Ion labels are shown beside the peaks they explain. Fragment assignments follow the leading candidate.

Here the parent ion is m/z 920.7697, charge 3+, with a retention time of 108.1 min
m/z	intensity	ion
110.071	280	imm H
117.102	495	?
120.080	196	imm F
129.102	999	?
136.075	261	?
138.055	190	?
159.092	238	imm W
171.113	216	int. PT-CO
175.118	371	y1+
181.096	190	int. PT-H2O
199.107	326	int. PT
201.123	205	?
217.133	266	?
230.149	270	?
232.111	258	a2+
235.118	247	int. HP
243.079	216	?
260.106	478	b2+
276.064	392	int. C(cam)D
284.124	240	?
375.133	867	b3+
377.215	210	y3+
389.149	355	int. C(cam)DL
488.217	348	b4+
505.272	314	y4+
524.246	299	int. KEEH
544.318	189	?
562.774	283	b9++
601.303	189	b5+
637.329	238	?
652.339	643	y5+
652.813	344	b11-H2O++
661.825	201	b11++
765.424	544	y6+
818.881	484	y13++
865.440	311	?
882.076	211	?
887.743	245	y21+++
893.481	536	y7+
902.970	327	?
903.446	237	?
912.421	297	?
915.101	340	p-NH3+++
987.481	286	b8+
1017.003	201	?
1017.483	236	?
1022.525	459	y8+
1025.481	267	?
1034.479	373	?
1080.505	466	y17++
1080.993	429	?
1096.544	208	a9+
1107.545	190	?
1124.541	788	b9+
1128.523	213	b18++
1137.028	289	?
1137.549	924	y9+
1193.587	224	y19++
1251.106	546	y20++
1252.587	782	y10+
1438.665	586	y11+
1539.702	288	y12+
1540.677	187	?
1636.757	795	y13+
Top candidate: VC(cam)DLLKEEHPTWDDEQLFQTTR
Confidence: 0.99
Modified residues: carbamidomethylation on C2
Molecular formula: C120H182N32O41S
Mass error: +0.4 ppm
Cleavages seen: 18 of 21
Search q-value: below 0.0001
From protein: Prostaglandin G/H synthase 1 (Ptgs1, P22437)
Stretches of unproven order: K6-E8

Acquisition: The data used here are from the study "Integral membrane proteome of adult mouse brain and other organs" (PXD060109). The sample derives from Mus musculus. Conditions of this sample: genotype: wild type; material: intestine; extract: integral membrane fraction (carbonate-extracted); time: adult. Peptides were generated by digestion with trypsin.